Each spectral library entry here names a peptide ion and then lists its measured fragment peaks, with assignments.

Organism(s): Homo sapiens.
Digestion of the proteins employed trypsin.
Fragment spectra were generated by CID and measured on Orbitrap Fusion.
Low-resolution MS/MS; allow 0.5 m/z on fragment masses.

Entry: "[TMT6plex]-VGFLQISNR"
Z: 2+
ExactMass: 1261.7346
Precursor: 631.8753
mz_values: [230.17,301.26,329.33,376.20,386.27,533.36,541.79,577.28,578.08,587.83,610.47,611.13,614.03,615.05,616.05,617.15,617.90,619.48,622.61,623.52,624.59,643.90,646.49,655.26,678.37,706.14,717.52,774.46,775.73,812.47,869.61,871.26,887.55,888.51,934.56,935.59,1104.68,1105.73,1106.69,1107.63]
intensity_values: [48,17,22,21,16,23,18,17,26,17,43,15,15,18,17,27,21,29,28,100,21,16,16,15,21,18,16,47,26,16,21,16,28,22,48,24,40,46,29,30]
assignment: [null,"a1","b1","y3","b2","b3",null,null,null,null,null,null,null,null,null,null,null,null,null,null,null,null,"b4",null,null,null,null,"b5",null,null,"b6-H2O",null,"b6",null,"y8","y8 iso1",null,null,null,null]
Confidence: 99%